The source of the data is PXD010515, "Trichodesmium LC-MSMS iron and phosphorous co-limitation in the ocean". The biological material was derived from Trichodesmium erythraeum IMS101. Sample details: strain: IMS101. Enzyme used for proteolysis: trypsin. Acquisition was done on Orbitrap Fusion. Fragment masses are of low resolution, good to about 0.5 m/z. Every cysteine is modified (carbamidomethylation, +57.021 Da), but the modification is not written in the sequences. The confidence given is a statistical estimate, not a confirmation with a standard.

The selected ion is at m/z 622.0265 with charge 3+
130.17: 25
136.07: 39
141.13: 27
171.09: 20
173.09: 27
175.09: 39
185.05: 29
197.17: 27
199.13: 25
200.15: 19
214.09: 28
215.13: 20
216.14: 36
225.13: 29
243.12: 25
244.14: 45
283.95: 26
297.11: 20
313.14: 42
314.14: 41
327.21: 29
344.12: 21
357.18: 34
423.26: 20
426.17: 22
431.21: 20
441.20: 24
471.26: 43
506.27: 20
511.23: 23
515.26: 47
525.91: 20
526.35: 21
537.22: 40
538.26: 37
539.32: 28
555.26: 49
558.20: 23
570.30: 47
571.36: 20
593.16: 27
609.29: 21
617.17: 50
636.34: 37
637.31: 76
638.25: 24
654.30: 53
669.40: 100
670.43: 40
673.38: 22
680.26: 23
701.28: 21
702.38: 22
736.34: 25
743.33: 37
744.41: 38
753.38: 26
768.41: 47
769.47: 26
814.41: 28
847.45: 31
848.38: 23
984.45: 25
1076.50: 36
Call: QLAQNVVQNTVVVNLPK
Posterior probability: 0.99
Mods: none | Calculated monoisotopic mass: 1863.0578 Da | Mass error: -0.1 ppm | Backbone bonds with an ion: 11 of 16 | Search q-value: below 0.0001 | From protein: Cyclic nucleotide-regulated ABC bacteriocin/lantibiotic exporters (Tery_1352, Q116A9) | Residues: 165-181 | Species: Trichodesmium erythraeum | Neutral mass: 1863.058 Da | Order not fixed by the main ion series: Q1-A3, Q8-T10, P16-K17
Fragment assignments: a2 = 214.09, b2-NH3 = 225.13, y2 = 244.14, b3 = 313.14, y3 = 357.18, b4-H2O = 423.26, b4 = 441.20, y4 = 471.26, b5-H2O = 537.22, b5 = 555.26, y5 = 570.30, y5 isotope = 571.36, b6-H2O = 636.34, b6-NH3 = 637.31, b6-NH3 isotope = 638.25, b6 = 654.30, y6 = 669.40, y6 isotope = 670.43, b7-NH3 = 736.34, b7 = 753.38, y7 = 768.41, y7 isotope = 769.47